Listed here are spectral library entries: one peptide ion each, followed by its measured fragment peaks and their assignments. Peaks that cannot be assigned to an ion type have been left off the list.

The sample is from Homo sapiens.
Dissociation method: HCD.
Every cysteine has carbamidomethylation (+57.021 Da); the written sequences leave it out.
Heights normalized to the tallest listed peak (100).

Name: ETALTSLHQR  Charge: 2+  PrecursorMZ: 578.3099
110.071	15	immonium H
175.118	21	y1
203.102	5	a2
213.086	20	b2-H2O
231.097	12	b2
284.123	25	b3-H2O
302.134	17	b3
303.175	16	y2
371.203	15	y6++
427.743	6	y7++
439.230	5	int TSLH
440.236	27	y3
463.261	14	y8++
498.253	6	b5-H2O
513.785	5	y9++
553.318	7	y4
569.303	33	precursor-H2O++
640.350	55	y5
741.397	100	y6
854.477	33	y7
925.518	32	y8
How sure: firm